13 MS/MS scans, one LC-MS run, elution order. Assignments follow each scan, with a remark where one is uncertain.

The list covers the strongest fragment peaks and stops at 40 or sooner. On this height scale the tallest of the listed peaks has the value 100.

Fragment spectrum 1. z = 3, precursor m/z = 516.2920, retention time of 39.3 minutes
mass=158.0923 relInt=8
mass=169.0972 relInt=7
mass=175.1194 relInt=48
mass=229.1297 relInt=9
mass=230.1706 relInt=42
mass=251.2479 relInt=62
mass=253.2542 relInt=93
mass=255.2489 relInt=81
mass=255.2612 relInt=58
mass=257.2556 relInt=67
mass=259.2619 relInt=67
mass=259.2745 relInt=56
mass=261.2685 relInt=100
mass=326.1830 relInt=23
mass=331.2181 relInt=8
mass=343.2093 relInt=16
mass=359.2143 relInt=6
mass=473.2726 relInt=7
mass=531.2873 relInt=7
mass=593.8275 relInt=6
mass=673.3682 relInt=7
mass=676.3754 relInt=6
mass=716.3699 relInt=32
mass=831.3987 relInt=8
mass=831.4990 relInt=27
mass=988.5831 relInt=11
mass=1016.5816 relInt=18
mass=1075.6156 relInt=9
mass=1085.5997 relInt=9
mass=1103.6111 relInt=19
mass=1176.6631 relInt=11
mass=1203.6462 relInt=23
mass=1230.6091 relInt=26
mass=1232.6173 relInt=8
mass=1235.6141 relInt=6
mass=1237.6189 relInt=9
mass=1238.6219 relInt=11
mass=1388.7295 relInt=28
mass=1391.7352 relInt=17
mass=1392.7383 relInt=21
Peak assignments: y1 +R = 175.1194, y3 +PA = 343.2093, y5 +ST = 531.2873, y7 +NA = 716.3699, y8 +D = 831.3987, b1 +(+229.16)-E = 359.2143, b3 +K(+229.16)D = 831.4990, b4^2+ +N = 473.2726, b5 +A = 1016.5816, b6 +S = 1103.6111, y1-NH3 = 158.0923, y2-NH3 = 229.1297, y3-NH3 = 326.1830, b6-H2O = 1085.5997, b7-H2O^2+ = 593.8275, a1 = 331.2181, a5 = 988.5831, a6 = 1075.6156, intact tag = 230.1706
Possible identities:
1) (+229.16)-EK(+229.16)DNASTPAR | very strong, 99%
Chemical formula: C59[13C]8H113N17[15N]2O22; Share of listed intensity explained: 29%; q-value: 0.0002; Protein match: Nucleolin (MGAL_10B047439, A0A8B6EPX2); Protein's organism: Mytilus galloprovincialis

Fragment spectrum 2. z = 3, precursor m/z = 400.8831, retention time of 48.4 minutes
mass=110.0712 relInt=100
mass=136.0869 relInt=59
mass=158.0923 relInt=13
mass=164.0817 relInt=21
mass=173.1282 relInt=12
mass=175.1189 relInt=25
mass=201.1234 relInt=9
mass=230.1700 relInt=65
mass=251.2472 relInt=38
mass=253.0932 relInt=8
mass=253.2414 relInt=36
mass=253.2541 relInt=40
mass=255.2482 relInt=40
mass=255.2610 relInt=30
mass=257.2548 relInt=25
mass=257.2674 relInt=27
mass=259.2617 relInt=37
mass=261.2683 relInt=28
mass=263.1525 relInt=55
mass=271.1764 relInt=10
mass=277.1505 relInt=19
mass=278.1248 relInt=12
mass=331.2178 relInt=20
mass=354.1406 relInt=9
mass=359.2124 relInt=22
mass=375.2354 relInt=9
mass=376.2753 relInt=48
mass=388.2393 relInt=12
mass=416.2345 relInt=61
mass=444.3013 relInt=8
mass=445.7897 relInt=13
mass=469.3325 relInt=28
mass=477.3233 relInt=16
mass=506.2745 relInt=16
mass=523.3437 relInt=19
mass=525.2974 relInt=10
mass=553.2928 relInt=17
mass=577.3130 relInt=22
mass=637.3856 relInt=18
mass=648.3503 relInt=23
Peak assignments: y1 +R = 175.1189, y3 +SL = 375.2354, y4 +M = 506.2745, y5 +A = 577.3130, y6 +A = 648.3503, b1 +(+229.16)-E = 359.2124, b2 +G = 416.2345, b3 +H = 553.2928, b3^2+ = 277.1505, y1-NH3 = 158.0923, y2-NH3 = 271.1764, a1 = 331.2178, a2 = 388.2393, a3 = 525.2974, imm(H) = 110.0712, intact tag = 230.1700
Possible identities:
1) (+229.16)-EGHAAMSLR | very strong, 99%
Chemical formula: C47[13C]4H86N15[15N]O15S; Share of listed intensity explained: 41%; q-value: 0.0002; Protein match: Filamin (MGAL_10B000650, A0A8B6DL76); Protein's organism: Mytilus galloprovincialis

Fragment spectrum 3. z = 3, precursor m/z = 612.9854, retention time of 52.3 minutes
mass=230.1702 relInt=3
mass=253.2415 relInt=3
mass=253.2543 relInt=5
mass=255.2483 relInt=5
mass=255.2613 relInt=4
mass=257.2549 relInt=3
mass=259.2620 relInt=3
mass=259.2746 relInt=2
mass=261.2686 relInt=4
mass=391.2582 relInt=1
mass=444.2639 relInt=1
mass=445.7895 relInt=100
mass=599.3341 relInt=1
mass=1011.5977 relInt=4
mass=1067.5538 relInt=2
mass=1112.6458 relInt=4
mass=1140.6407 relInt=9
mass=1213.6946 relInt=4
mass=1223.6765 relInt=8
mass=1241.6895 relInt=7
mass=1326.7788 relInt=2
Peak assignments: b3^2+ +(+229.16)-GK(+229.16)H = 391.2582, b5 +TE = 1011.5977, b6 +E = 1140.6407, b7 +T = 1241.6895, b7-H2O = 1223.6765, a6 = 1112.6458, a7 = 1213.6946, intact tag = 230.1702
Possible identities:
1) (+229.16)-GK(+229.16)HTEETIM(+15.99)ETS | strong, 90%
Chemical formula: C71[13C]8H131N17[15N]2O28S; Share of listed intensity explained: 23%; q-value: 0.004; Protein match: Uncharacterized protein (MGAL_10B092394A, A0A8B6C749); Protein's organism: Mytilus galloprovincialis

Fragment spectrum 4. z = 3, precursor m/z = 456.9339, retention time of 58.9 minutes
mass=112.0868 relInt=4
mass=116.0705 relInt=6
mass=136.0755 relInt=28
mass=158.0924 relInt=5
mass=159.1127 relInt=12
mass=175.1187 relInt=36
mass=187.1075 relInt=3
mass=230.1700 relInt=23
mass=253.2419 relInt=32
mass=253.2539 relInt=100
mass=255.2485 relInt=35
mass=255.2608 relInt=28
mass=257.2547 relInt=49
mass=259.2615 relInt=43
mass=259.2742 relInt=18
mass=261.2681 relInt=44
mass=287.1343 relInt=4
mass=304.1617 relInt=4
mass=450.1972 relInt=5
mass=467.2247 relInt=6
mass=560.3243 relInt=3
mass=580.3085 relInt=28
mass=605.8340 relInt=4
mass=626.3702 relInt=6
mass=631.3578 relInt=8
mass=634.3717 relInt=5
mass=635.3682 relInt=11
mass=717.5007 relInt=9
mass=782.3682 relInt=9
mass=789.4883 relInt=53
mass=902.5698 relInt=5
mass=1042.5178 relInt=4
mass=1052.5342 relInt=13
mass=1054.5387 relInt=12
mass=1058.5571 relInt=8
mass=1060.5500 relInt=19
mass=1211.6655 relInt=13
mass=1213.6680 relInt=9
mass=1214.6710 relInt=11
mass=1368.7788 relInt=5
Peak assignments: y1 +R = 175.1187, y2 +E = 304.1617, y3 +Y = 467.2247, y4 +I = 580.3085, y6 +SD = 782.3682, b3 +(+229.16)-K(+229.16)SD = 789.4883, b4 +I = 902.5698, y1-NH3 = 158.0924, y2-NH3 = 287.1343, y3-NH3 = 450.1972, imm(R-NH3) = 112.0868, imm(Y) = 136.0755, intact tag = 230.1700
Possible identities:
1) (+229.16)-K(+229.16)SDIYER | strong, 95%
Chemical formula: C55[13C]8H103N13[15N]2O18; Share of listed intensity explained: 29%; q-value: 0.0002

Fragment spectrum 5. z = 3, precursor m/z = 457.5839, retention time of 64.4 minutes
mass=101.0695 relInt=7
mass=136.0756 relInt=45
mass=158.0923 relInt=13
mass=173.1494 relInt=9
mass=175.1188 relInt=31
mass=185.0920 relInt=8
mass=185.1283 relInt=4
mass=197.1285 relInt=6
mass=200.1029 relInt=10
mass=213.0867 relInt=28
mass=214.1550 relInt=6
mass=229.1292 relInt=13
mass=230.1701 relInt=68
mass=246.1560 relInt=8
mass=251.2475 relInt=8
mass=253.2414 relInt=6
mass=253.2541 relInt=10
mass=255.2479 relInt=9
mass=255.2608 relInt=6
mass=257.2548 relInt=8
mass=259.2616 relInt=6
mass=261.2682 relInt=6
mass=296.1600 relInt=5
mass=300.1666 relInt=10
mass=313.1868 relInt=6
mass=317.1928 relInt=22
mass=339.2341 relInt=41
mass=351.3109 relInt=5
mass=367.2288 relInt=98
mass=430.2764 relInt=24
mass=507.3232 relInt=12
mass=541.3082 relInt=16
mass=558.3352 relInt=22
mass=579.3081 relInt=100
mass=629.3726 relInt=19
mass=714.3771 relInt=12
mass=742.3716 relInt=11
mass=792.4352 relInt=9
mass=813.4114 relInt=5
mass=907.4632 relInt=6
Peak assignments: y1 +R = 175.1188, y2 +A = 246.1560, y3 +A = 317.1928, y4 +L = 430.2764, y5 +Q = 558.3352, y6 +A = 629.3726, y7 +Y = 792.4352, y8 +D = 907.4632, b1 +(+229.16)-H = 367.2288, b3 +PD = 579.3081, b4 +Y = 742.3716, b5 +A = 813.4114, y1-NH3 = 158.0923, y2-NH3 = 229.1292, y3-NH3 = 300.1666, y5-NH3 = 541.3082, a1 = 339.2341, a4 = 714.3771, int(PD-CO) = 185.0920, int(LA) = 185.1283, int(AQ) = 200.1029, int(PD) = 213.0867, int(AQL) = 313.1868, imm(Q) = 101.0695, imm(Y) = 136.0756, intact tag = 230.1701
Possible identities:
1) (+229.16)-HPDYAQLAAR | very strong, 99%
Chemical formula: C58[13C]4H96N17[15N]O17; Share of listed intensity explained: 86%; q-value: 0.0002

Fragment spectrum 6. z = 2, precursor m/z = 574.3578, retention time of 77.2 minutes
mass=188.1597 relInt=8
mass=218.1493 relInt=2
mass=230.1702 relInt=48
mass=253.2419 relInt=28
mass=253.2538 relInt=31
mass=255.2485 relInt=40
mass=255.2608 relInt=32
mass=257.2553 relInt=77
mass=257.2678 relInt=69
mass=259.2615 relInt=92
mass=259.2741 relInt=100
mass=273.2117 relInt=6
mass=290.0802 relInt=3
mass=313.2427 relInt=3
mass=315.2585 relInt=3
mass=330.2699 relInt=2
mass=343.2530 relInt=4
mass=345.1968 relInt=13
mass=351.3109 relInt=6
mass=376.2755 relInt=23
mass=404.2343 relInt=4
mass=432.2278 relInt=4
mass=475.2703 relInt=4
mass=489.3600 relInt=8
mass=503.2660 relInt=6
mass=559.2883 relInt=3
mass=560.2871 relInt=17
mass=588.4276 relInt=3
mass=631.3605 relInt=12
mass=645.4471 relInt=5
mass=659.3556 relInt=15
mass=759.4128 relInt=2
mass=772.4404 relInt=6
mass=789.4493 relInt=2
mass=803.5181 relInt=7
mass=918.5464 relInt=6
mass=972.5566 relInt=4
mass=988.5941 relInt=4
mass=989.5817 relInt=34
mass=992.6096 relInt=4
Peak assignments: y1 +K(+229.16) = 376.2755, y2 +L = 489.3600, y3 +V = 588.4276, y4 +G = 645.4471, y6 +SA = 803.5181, b1 +(+229.16)-D = 345.1968, b2 +S = 432.2278, b3 +A = 503.2660, b4 +G = 560.2871, b5 +V = 659.3556, b6 +L = 772.4404, a2 = 404.2343, a3 = 475.2703, a5 = 631.3605, intact tag = 230.1702
Possible identities:
1) (+229.16)-DSAGVLK(+229.16) | very strong, 99%
Chemical formula: C45[13C]8H92N10[15N]2O15; Share of listed intensity explained: 24%; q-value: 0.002; Protein match: NADH-ubiquinone oxidoreductase 75 kDa subunit, mitochondrial (MGAL_10B061494, A0A8B6H6W6); Protein's organism: Mytilus galloprovincialis

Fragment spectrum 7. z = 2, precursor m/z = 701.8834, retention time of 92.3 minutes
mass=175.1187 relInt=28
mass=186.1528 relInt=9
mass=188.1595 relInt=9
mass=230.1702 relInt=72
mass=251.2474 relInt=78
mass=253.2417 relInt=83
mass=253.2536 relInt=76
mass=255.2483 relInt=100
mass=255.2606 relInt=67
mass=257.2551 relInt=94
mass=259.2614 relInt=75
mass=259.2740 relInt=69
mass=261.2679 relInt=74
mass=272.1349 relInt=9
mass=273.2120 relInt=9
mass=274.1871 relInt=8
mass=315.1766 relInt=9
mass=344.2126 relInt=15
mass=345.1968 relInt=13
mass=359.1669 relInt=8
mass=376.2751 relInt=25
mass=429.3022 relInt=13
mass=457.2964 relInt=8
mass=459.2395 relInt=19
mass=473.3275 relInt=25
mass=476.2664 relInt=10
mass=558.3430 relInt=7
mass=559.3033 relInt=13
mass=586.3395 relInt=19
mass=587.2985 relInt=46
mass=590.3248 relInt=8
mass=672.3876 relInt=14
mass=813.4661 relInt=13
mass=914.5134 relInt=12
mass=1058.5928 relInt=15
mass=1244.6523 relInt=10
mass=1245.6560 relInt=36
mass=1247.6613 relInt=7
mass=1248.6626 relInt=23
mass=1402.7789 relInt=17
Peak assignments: y1 +K(+229.16) = 376.2751, b2 +(+229.16)-GG = 344.2126, b3 +I = 457.2964, b4 +E = 586.3395, a3 = 429.3022, a4 = 558.3430, intact tag = 230.1702
Possible identities:
1) (+229.16)-GGIEYYDK(+229.16) | moderate, 75%
2) (+229.16)-DNRTPNTTVR | very weak, 10%
The fragments do not clearly separate these candidates.
Probable co-eluting peptide: (+229.16)-DNQLITISNR, 2+, precursor 701.90. Ions: y1 = 175.1187, b2 = 459.2395, b3 = 587.2985, y5 = 590.3248, b5 = 813.4661, b6 = 914.5134, y9 = 1058.5928

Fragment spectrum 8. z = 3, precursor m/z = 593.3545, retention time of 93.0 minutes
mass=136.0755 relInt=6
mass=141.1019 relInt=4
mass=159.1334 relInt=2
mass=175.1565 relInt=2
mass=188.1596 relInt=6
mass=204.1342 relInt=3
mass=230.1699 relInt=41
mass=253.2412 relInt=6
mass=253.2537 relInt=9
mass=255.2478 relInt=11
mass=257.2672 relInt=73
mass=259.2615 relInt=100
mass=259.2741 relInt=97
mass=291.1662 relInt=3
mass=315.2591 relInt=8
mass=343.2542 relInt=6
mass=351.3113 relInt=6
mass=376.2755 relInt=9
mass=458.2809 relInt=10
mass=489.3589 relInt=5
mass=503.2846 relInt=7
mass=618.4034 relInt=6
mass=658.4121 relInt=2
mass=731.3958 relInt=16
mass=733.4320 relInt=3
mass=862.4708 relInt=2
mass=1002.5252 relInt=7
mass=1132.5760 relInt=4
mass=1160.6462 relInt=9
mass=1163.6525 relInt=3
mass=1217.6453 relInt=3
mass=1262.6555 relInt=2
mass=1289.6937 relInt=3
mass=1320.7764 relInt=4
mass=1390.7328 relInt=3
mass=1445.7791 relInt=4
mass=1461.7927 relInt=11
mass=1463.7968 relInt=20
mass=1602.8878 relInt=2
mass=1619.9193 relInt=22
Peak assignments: y1 +K(+229.16) = 376.2755, y2 +L = 489.3589, y3 +E = 618.4034, y4 +D = 733.4320, y5 +E = 862.4708, y7 +K(+229.16)T = 1320.7764, b1 +(+229.16)-L = 343.2542, b2 +D = 458.2809, b6 = 1160.6462, b7 +E = 1289.6937, a1 = 315.2591, intact tag = 230.1699
Possible identities:
1) (+229.16)-LDK(+229.16)TEDELK(+229.16) | strong, 90%
Chemical formula: C70[13C]12H139N14[15N]3O25; Share of listed intensity explained: 20%; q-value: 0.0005; Protein match: Vitellogenin domain-containing protein (MGAL_10B068583, A0A8B6DJL7); Protein's organism: Mytilus galloprovincialis

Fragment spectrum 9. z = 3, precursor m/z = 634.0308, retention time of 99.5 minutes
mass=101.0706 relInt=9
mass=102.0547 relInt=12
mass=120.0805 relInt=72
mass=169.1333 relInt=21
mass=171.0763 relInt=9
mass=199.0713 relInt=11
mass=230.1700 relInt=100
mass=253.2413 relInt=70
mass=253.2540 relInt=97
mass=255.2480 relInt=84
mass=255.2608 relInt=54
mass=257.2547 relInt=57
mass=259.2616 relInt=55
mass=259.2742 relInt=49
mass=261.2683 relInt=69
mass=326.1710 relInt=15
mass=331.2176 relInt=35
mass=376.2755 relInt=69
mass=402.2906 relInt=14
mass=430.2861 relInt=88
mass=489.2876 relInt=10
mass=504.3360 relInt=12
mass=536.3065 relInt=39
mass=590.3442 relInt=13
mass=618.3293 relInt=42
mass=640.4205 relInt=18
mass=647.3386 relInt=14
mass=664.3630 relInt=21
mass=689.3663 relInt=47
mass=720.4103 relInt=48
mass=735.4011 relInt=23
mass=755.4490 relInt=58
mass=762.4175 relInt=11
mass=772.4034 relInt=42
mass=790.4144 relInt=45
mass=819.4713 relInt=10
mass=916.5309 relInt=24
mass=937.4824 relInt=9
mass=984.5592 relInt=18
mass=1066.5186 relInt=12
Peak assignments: y1 +K(+229.16) = 376.2755, y2 +Q = 504.3360, y4 +SE = 720.4103, y5 +V = 819.4713, y6 +P = 916.5309, b1 +(+229.16)-T = 331.2176, b2 +V = 430.2861, b4 +PL = 640.4205, b5 +D = 755.4490, b7 +TQ = 984.5592, a2 = 402.2906, int(PLD) = 326.1710, imm(Q) = 101.0706, imm(E) = 102.0547, intact tag = 230.1700
Possible identities:
1) (+229.16)-TVPLDTQPVSEQK(+229.16) | very strong, 99%
Chemical formula: C78[13C]8H144N18[15N]2O27; Share of listed intensity explained: 35%; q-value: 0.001; Protein match: Coatomer subunit gamma (MGAL_10B001934, A0A8B6BSR2); Protein's organism: Mytilus galloprovincialis

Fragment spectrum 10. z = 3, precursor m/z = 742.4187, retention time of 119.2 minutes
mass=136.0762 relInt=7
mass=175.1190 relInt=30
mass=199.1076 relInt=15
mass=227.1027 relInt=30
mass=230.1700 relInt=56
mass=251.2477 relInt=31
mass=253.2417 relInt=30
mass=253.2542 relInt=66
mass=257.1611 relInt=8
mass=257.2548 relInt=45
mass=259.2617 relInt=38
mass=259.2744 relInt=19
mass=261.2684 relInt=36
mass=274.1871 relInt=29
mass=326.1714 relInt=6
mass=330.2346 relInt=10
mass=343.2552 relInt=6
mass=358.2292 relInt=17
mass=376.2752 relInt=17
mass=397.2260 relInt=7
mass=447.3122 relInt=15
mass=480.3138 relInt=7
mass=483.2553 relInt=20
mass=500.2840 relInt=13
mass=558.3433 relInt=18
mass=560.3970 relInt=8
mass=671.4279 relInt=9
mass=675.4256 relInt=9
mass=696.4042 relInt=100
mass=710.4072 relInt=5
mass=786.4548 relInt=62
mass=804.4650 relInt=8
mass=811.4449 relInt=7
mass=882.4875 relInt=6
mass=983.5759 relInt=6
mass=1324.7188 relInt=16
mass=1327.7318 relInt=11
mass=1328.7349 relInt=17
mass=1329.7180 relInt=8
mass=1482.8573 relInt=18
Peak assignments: y1 +K(+229.16) = 376.2752, y2 +A = 447.3122, y3 +L = 560.3970, y4 +D = 675.4256, y5 +E = 804.4650, b1 +(+229.16)-I = 343.2552, b2 +H = 480.3138, b4 +TE = 710.4072, b5 +T = 811.4449, b6 +A = 882.4875, y5-H2O = 786.4548, b5-H2O^2+ = 397.2260, intact tag = 230.1700
Possible identities:
1) (+229.16)-IHTETAVTPELEDLAK(+229.16) | very strong, 99%
Chemical formula: C93[13C]8H167N21[15N]2O32; Share of listed intensity explained: 25%; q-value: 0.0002; Protein match: F-box protein 36 (MGAL_10B004627, A0A8B6GJP2); Protein's organism: Mytilus galloprovincialis

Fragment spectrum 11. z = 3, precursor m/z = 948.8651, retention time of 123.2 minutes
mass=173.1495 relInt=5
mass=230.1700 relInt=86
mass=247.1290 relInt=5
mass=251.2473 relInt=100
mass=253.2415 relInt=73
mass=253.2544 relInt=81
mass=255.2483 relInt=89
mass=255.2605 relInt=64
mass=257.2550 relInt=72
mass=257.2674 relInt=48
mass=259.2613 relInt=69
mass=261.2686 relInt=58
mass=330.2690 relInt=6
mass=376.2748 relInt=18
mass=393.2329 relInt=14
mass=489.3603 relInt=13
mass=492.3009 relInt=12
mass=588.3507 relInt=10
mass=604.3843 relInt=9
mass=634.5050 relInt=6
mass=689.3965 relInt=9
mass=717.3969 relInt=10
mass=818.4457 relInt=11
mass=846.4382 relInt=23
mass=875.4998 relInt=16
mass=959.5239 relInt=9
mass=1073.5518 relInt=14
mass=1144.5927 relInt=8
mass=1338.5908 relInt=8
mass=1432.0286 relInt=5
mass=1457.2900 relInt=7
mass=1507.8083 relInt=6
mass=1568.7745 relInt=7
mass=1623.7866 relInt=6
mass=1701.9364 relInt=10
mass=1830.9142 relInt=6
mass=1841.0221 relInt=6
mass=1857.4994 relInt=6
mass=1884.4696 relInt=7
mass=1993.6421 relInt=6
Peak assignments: y1 +K(+229.16) = 376.2748, y2 +L = 489.3603, y3 +D = 604.3843, y6 +GVD = 875.4998, b3 +(+42.01)-STK(+229.16) = 588.3507, b4 +E = 717.3969, b5 +E = 846.4382, b6 +L = 959.5239, b7 +N = 1073.5518, b8 +A = 1144.5927, a4 = 689.3965, a5 = 818.4457, intact tag = 230.1700
Possible identities:
1) (+42.01)-STK(+229.16)EELNAPEEIK(+229.16)GVDDLK(+229.16) | strong, 90%
Chemical formula: C116[13C]12H213N26[15N]3O42; Share of listed intensity explained: 23%; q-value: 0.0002; Protein match: Protein daughter of sevenless (MGAL_10B027729, A0A8B6BVR3); Protein's organism: Mytilus galloprovincialis

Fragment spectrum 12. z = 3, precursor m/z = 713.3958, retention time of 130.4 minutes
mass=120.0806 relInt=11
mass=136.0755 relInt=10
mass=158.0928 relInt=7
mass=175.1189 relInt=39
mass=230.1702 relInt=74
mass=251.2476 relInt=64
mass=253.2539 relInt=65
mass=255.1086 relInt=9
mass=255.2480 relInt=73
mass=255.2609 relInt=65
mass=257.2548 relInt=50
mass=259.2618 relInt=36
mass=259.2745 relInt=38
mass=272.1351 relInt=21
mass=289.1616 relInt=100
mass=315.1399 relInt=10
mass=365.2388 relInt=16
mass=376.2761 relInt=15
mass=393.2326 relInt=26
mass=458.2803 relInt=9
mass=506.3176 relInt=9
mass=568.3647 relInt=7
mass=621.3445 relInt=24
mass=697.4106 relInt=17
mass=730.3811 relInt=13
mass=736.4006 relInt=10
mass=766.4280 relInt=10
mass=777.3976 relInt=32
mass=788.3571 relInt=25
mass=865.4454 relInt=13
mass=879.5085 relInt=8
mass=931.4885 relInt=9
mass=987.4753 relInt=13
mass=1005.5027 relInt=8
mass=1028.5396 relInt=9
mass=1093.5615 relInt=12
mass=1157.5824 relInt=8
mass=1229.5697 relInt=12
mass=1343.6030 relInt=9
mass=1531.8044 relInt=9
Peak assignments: y1 +R = 175.1189, y11 = 1531.8044, b1 +(+229.16)-Y = 393.2326, b4 +TIE = 736.4006, b5 +E = 865.4454, b7 +ID = 1093.5615, y1-NH3 = 158.0928, a1 = 365.2388, imm(Y) = 136.0755, intact tag = 230.1702
Possible identities:
1) (+229.16)-YTIEEIDVLEDGK(+229.16)R | strong, 90%
Chemical formula: C89[13C]8H158N20[15N]2O31; Share of listed intensity explained: 22%; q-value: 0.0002; Protein match: Ig-like domain-containing protein (MGAL_10B046117, A0A8B6GQH7); Protein's organism: Mytilus galloprovincialis

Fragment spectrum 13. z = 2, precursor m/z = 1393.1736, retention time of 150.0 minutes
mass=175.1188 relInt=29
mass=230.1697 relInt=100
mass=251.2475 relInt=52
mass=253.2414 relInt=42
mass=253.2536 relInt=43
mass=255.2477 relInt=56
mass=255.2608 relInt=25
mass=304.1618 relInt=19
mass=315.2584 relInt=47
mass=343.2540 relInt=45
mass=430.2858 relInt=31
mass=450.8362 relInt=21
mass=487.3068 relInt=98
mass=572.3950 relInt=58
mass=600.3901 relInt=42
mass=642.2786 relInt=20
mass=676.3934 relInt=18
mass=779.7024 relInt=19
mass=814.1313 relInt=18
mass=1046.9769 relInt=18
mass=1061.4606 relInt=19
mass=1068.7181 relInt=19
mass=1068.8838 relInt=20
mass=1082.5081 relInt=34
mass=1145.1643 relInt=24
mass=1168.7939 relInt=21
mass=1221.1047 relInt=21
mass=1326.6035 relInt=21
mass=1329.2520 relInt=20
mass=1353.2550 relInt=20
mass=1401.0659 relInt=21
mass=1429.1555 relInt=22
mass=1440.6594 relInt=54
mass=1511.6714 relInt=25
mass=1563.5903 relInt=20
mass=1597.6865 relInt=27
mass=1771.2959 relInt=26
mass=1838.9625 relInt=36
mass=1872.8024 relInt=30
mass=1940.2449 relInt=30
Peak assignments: y1 +R = 175.1188, y2 +E = 304.1618, y9 = 1082.5081, y12 +NPF = 1440.6594, b1 +(+229.16)-I = 343.2540, b2 +S = 430.2858, b3 +G = 487.3068, b4 +L = 600.3901, a1 = 315.2584, a4 = 572.3950, intact tag = 230.1697
Possible identities:
1) (+229.16)-ISGLPTDSTEDNPFGYSTLQEER | strong, 90%
Chemical formula: C117[13C]4H186N29[15N]O45; Share of listed intensity explained: 42%; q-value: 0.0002; Protein match: Uncharacterized protein (MGAL_10B059161, A0A8B6FT76); Protein's organism: Mytilus galloprovincialis

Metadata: Origin (species): Mytilus galloprovincialis. Protein extraction, acetone precipitation, TCEP reduction, iodoacetamide alkylation, trypsin digestion, TMT10plex labelling, multiplexing and pre-fractionation into 8 fractions; LC-ESI-MS/MS on an LTQ Orbitrap Elite. The sample: material: oocytes; multiplexed conditions: seawater control, DMSO 1.5 M, ethylene glycol 1.5 M, each cryoprotectant with flash freezing or monitored slow freezing; fraction: 3. Enzyme: trypsin. The measurements were made on LTQ Orbitrap Elite.